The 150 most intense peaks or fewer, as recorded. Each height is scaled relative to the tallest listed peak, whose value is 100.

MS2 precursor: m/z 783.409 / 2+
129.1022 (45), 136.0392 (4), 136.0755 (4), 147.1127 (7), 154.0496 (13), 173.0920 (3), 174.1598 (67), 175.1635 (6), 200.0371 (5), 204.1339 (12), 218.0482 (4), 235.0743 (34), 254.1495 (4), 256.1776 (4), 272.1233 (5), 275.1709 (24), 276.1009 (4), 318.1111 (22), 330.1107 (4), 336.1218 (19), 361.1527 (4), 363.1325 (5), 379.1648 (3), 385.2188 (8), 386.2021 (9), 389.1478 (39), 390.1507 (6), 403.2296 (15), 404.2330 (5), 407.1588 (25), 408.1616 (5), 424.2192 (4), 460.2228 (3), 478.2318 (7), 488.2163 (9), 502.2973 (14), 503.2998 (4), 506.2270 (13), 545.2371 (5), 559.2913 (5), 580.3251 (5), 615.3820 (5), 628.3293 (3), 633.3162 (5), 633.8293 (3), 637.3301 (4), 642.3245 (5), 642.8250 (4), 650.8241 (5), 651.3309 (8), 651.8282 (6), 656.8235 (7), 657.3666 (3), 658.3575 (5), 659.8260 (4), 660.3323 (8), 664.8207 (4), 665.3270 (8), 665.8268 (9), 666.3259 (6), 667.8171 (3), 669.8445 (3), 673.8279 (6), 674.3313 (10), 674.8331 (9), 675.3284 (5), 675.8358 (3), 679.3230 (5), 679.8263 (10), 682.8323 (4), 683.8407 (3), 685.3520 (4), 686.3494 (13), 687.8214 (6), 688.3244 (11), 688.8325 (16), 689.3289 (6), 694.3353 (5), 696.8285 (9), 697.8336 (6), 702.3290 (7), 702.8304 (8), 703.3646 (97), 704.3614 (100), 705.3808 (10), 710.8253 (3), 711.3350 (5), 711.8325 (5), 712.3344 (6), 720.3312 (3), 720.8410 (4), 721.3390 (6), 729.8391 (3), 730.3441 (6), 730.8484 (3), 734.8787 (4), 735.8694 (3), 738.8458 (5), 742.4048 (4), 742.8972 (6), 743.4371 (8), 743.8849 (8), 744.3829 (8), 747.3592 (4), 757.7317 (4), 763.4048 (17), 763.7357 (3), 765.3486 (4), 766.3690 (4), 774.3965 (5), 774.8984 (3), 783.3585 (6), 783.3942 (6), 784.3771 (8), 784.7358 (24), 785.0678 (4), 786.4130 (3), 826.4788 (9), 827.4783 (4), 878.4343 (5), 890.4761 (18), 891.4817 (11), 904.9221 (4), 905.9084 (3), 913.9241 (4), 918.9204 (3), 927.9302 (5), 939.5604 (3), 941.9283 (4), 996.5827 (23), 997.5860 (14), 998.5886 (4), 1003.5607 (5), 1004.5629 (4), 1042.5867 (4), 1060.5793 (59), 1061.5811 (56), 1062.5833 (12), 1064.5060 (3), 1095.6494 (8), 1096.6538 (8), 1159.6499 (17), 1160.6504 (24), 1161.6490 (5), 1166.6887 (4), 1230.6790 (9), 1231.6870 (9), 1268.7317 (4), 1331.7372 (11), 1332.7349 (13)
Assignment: SM[+15.9949]TAVGIM[+15.9949]QLVQAGK
Match confidence: fairly confident
PTMs: oxidation on M2 and oxidation on M8 | Formula: C65H116N18O22S2 | Matched intensity: 46% | Bonds covered: 13 of 14 | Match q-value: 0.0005 | Order not shown by the fragments: S1-M2
Marked peaks:
mz,ion
129.10,y1-18
147.11,y1
204.13,y2
235.07,b2
272.12,b3-64
275.17,y3
318.11,b3-18
336.12,b3
379.16,a4
385.22,y4-18
386.20,y4-17
389.15,b4-18
390.15,b4-18 iso1
403.23,y4
404.23,y4 iso1
407.16,b4
408.16,b4 iso1
478.23,a5
488.22,b5-18
502.30,y5
503.30,y5 iso1
506.23,b5
545.24,b6-18
580.33,y11(2+)
615.38,y6
657.37,y13-18(2+)
743.44,y7
774.40,prec-18(2+)
774.90,prec-18(2+) iso1
826.48,y8-64
827.48,y8-64 iso1
890.48,y8
891.48,y8 iso1
939.56,y9-64
996.58,y10-64
997.59,y10-64 iso1
998.59,y10-64 iso2
1003.56,y9
1004.56,y9 iso1
1060.58,y10
1061.58,y10 iso1
1062.58,y10 iso2
1064.51,b10
1095.65,y11-64
1096.65,y11-64 iso1
1159.65,y11
1160.65,y11 iso1
1161.65,y11 iso2
1166.69,y12-64
1230.68,y12
1231.69,y12 iso1
1331.74,y13
1332.73,y13 iso1

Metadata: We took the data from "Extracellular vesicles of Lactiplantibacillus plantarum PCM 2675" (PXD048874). Recorded for this sample: organism: Lactiplantibacillus plantarum; strain: PCM 2675; material: extracellular vesicles; medium: MRS agar. The digestion used trypsin. Spectra from Q Exactive HF.